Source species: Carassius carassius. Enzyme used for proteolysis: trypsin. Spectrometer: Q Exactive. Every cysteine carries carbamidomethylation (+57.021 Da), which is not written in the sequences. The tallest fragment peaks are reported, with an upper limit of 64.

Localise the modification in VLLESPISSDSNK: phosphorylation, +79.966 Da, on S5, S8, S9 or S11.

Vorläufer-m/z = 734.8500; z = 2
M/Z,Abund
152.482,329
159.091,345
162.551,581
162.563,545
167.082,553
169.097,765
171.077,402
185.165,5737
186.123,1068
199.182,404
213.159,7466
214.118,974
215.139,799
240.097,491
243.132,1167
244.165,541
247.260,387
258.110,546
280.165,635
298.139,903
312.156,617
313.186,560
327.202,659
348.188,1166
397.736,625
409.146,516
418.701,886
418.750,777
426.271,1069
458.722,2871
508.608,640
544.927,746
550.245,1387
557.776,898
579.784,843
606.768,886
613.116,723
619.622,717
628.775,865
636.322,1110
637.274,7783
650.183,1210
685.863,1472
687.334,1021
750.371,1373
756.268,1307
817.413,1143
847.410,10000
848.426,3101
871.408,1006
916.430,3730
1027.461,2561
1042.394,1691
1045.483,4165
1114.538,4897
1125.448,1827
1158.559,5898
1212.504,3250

Site assignment: S5 (VLLES[Phospho]PISSDSNK). Looking at y(6) at 637.274, y(7) at 750.371 and y(8) at 847.410, the match is with S5, not with S8. The evidence from y(5) at 550.245, y(6) at 637.274 and y(8) at 847.410 fits S5 and not S9. The ion evidence from y(5) at 550.245, y(6) at 637.274 and y(8) at 847.410 matches a modified S5 and not a modification on S11.

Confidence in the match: firm, 99%
Marked peaks: 185.165 a(2) | 213.159 b(2) | 215.139 int. LE-CO | 243.132 int. LE | 348.188 y(3) | 458.722 y(9)-H3PO4^2+ | 550.245 y(5) | 579.784 y(11)-H3PO4^2+ | 628.775 y(11)^2+ | 636.322 y(12)-H3PO4^2+ | 637.274 y(6) | 685.863 parent-H3PO4^2+ | 750.371 y(7) | 847.410 y(8) | 916.430 y(9)-H3PO4 | 1045.483 y(10)-H3PO4 | 1125.448 y(10)-H2O | 1158.559 y(11)-H3PO4